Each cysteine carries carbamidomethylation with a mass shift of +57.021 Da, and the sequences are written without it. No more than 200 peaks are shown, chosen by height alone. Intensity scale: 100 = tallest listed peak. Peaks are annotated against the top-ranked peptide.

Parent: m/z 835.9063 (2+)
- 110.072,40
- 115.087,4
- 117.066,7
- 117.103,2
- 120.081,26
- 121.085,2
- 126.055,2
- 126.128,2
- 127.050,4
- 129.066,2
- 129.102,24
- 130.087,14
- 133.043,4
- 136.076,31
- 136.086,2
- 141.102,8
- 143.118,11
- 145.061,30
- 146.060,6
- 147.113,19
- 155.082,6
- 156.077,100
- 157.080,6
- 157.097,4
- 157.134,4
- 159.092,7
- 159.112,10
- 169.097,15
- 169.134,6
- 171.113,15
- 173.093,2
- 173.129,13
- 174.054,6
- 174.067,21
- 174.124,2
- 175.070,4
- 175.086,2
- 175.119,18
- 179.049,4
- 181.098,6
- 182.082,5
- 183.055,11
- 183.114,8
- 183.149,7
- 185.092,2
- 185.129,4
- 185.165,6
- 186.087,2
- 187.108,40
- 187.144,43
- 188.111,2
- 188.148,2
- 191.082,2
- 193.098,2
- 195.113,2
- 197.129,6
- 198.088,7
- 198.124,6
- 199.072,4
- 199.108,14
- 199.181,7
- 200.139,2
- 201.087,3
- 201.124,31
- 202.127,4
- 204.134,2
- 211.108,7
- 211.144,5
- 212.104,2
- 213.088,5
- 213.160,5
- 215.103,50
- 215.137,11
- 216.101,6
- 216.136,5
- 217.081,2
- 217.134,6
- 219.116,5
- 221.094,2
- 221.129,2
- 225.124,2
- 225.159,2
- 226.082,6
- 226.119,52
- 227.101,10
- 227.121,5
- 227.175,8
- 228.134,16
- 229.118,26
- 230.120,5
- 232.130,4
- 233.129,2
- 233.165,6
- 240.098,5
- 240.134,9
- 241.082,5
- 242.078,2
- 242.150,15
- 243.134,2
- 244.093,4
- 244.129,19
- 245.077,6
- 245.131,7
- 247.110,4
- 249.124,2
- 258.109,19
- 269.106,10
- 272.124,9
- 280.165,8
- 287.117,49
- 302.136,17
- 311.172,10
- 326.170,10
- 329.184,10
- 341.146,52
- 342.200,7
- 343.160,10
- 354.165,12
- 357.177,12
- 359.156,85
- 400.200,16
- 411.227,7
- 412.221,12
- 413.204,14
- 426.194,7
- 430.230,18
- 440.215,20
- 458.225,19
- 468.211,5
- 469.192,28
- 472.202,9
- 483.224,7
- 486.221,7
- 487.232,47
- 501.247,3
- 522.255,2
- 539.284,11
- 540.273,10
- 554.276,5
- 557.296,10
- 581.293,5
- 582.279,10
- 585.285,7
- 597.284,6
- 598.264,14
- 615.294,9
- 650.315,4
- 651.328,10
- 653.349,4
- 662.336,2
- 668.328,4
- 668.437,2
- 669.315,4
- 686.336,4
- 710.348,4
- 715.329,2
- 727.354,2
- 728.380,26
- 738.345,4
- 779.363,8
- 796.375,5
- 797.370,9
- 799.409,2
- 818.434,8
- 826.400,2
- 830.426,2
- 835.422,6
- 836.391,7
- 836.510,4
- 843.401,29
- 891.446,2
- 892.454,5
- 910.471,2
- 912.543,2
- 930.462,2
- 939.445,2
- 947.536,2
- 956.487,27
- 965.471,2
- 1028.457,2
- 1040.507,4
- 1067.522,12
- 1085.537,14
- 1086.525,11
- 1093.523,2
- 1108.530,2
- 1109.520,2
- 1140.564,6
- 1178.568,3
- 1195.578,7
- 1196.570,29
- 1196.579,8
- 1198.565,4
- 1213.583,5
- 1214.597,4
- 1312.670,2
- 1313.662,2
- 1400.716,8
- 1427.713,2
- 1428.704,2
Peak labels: {"110.072": "immonium H", "117.066": "a2", "127.050": "b2-H2O", "145.061": "b2", "156.077": "y1", "157.080": "y1 isotope", "159.112": "SV-CO internal", "169.097": "SV-H2O internal", "173.129": "SL-CO internal", "183.114": "SL-H2O internal", "187.108": "SV internal", "188.111": "SV internal isotope", "200.139": "VQ-CO internal", "201.124": "SL internal", "202.127": "SL internal isotope", "215.103": "VD internal", "215.137": "EL-CO internal", "216.136": "a3", "225.124": "EL-H2O internal", "226.119": "b3-H2O", "227.121": "b3-H2O isotope", "228.134": "VQ internal", "229.118": "LD internal", "230.120": "LD internal isotope", "240.098": "QE-H2O internal", "242.150": "LQ internal", "243.134": "EL internal", "244.129": "b3", "245.131": "LM internal", "258.109": "QE internal", "269.106": "y2-H2O", "287.117": "y2", "302.136": "SVD internal", "311.172": "LQS-H2O internal", "329.184": "LQS internal", "341.146": "b4-H2O", "342.200": "LDL internal", "343.160": "DVQ internal", "357.177": "VQE internal", "359.156": "b4", "400.200": "y3", "413.204": "y7-H2O^2", "430.230": "a5", "440.215": "b5-H2O", "458.225": "b5", "472.202": "DVQE internal", "486.221": "QELD internal", "487.232": "y4", "597.284": "y5-H2O", "598.264": "y5-NH3", "615.294": "y5", "715.329": "b7", "728.380": "y6", "843.401": "y7", "956.487": "y8", "1067.522": "y9-H2O", "1085.537": "y9", "1195.578": "y10-H2O", "1196.570": "y10-NH3", "1196.579": "y10-H2O isotope", "1213.583": "y10"}
Leading candidate: GSVDVQELDLQSLMH (confidence 0.99)
Precursor error: -0.1 ppm | Matched intensity: 57% | Cleavages seen: 13 of 14 | Order not fixed by the main ion series: G1-S2

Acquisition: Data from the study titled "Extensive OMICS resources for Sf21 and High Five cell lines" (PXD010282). Organisms in this study: Spodoptera frugiperda and Trichoplusia ni. Conditions of this sample: strain: Sf21; material: cells; extract: tryptic peptides, high pH reversed-phase prefractionated; method: MaxQuant Andromeda peak list, HCD FTMS. Digestion was done with trypsin. Peaks come from MaxQuant's processed lists, in which most multiply charged fragments are given as 1+.